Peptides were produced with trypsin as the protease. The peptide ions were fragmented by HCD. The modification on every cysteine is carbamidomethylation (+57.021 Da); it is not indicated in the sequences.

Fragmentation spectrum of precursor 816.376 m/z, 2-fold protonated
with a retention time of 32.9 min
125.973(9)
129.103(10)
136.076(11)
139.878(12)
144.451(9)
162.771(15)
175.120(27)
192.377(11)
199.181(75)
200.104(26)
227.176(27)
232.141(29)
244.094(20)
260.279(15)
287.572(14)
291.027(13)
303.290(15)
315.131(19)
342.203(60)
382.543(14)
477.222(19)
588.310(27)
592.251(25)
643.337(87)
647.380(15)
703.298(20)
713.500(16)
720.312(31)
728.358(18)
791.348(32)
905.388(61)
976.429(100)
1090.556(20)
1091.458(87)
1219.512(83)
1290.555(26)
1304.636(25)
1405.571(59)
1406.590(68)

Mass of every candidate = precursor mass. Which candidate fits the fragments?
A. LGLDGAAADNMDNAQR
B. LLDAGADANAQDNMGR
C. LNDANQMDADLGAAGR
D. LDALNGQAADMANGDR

The answer is LLDAGADANAQDNMGR, option B. How many b and y ions match? 1 for A, 15 for B, 2 for C and 2 for D.

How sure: 99%
Fragment assignments: 175.120 y1 | 232.141 y2 | 477.222 y4 | 592.251 y5 | 720.312 y6 | 791.348 y7 | 905.388 y8 | 976.429 y9 | 1091.458 y10 | 1219.512 y12 | 1290.555 y13 | 1405.571 y14 | 703.298 y14^2 | 227.176 b2 | 342.203 b3 | 199.181 a2 | 200.104 int AQ | 244.094 int QD | 315.131 int AQD